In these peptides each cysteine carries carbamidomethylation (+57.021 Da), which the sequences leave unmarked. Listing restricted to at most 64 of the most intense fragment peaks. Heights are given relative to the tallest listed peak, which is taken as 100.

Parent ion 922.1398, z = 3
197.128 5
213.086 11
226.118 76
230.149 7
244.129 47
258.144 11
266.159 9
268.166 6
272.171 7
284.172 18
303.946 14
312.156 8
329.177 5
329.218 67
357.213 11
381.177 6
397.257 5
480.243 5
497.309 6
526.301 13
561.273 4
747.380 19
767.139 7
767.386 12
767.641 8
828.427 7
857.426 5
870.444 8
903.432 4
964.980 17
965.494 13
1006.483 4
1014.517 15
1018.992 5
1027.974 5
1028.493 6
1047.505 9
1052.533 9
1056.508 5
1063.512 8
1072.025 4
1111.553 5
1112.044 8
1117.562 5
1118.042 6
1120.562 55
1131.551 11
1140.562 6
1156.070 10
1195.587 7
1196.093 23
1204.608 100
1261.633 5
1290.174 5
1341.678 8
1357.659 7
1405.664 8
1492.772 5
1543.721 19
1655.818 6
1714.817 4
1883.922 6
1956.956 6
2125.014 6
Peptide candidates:
* VSGLPAPDVSWYLNGRPVQSDELHK (near certain)
Modified residues: none
Chemical formula: C124H190N34O38
Theoretical neutral mass: 2763.3980 Da
Share of listed intensity explained: 70%
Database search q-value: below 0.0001
From protein: Myotilin (Myot, Q9JIF9)
Precursor neutral mass: 2763.398 Da
Stretches of unproven order: V1-G3, S10-W11, L13-R16, P17-D21, H24-K25
Fragment annotation: 197.13 [internal-PV], 213.09 [internal-PD], 226.12 [b3-H2O], 244.13 [b3], 258.14 [internal-SGL], 266.16 [y2-H2O], 268.17 [internal-GLP], 284.17 [y2], 312.16 [y5-H2O^2], 329.22 [a4], 357.21 [b4], 381.18 [internal-PAPD], 397.26 [y3], 480.24 [internal-PAPDV], 526.30 [y4], 828.43 [y14^2], 964.98 [y16^2], 1014.52 [y17^2], 1052.53 [y9], 1063.51 [y18-NH3^2], 1072.03 [y18^2], 1111.55 [b21-NH3^2], 1112.04 [y19-NH3^2], 1120.56 [y19^2], 1156.07 [y20^2], 1195.59 [y21-H2O^2], 1196.09 [y21-NH3^2], 1204.61 [y21^2], 1492.77 [y13], 1655.82 [y14], 2125.01 [y18-H2O]

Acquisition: The biological source of the sample is Mus musculus. Cleavage enzyme: trypsin. Run on Q Exactive HF, fragmented with HCD.